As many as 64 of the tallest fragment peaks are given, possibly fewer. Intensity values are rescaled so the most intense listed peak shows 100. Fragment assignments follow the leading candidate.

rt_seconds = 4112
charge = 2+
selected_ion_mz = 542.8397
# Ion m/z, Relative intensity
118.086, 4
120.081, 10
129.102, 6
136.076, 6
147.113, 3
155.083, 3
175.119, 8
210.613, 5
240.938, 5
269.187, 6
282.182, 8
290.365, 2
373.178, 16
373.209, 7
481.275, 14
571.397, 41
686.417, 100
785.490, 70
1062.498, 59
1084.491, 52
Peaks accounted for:
m/z 175.12: y1
m/z 571.40: y5
m/z 686.42: y6
m/z 785.49: y7
m/z 282.18: b3-H2O
Plausible peptides:
- VSLVDALIVR | 0.90
Elemental formula: C49H89N13O14 | Monoisotopic mass: 1083.6652 Da | Precursor mass error: -0.3 ppm | Explained intensity: 53% | Protein match: D-3-phosphoglycerate dehydrogenase (CHLRE_07g344600v5, A0A2K3DKT2) | Position in protein: 76-85 | Species: Chlamydomonas reinhardtii | Precursor neutral mass: 1083.665 Da

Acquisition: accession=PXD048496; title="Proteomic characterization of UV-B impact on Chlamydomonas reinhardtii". The sample under study is from Chlamydomonas reinhardtii. Experimental condition: material: cells, membrane-enriched pellet; treatment: UV-B; time: 16 h; medium: High Salt Medium. The protein sample was treated with trypsin for digestion. The spectra were recorded on Q Exactive HF.